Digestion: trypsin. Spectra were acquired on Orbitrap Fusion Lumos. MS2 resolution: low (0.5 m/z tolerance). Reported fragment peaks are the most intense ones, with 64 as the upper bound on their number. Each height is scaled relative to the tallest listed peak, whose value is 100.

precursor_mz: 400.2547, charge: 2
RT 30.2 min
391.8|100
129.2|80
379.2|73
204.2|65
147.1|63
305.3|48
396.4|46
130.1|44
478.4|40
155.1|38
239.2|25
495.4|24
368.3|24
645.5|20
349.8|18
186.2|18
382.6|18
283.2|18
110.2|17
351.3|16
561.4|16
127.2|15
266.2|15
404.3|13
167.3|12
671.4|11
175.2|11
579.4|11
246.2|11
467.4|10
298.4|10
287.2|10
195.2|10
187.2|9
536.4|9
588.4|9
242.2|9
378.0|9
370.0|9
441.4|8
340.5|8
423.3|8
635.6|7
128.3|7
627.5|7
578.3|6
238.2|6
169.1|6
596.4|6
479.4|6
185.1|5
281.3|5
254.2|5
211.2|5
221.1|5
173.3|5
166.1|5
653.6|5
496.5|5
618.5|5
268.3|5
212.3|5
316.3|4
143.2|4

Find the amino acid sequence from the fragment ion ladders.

For precursor m/z 400.2547 and charge 2+: neutral mass 798.495 Da.

y ladder as read from the C-terminus, with water plus a proton (19.018) as the base:
y1 147.1: +128.1 = K/Q
y2 204.2: +57.1 = G
y3 305.3: +101.1 = T
y4 404.3: +99.0 = V
y6 588.4: +184.1 = tentatively A + L/I, or P + S, order unknown
y7 645.5: +57.1 = G
Last y ion to whole peptide (MH+): 154.0 = tentatively G + P, order unknown

The b-ion series, read from the N-terminus, with a start of 1.007 (one proton):
b ion 155.1: +154.1 = tentatively G + P, order unknown
b ion 283.2: +128.1 = tentatively K/Q, or A + G, order unknown
b ion 396.4: +113.2 = L/I
b ion 495.4: +99.0 = V
b ion 596.4: +101.0 = T
b ion 653.6: +57.2 = G
How far from the last b ion to MH+ minus water? 127.9 = K/Q

Given the precursor mass, the b ion at 283.2 and the y ion at 588.4 break bonds that are 71.1 apart: A

Result: [gap 154.1]GALVTG(K/Q), incomplete where a mass is shown. Any L could be I.

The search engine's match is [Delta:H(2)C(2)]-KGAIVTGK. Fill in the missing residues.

Gap 154.1 -> [Delta:H(2)C(2)]-K (154.111)
Total: 798.496 Da calculated, 798.495 Da from the precursor.

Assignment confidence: 0.90
Explained peaks:
127.2 → a(1)
129.2 → y(1)-H2O
147.1 → y(1)
155.1 → b(1)
186.2 → y(2)-H2O
195.2 → b(2)-NH3
204.2 → y(2)
266.2 → b(3)-NH3
283.2 → b(3)
287.2 → y(3)-H2O
305.3 → y(3)
368.3 → a(4)
396.4 → b(4)
404.3 → y(4)
467.4 → a(5)
478.4 → b(5)-NH3
479.4 → b(5)-NH3 13C
495.4 → b(5)
496.5 → b(5) 13C
578.3 → b(6)-H2O
579.4 → b(6)-NH3
588.4 → y(6)
596.4 → b(6)
627.5 → y(7)-H2O
635.6 → b(7)-H2O
645.5 → y(7)
653.6 → b(7)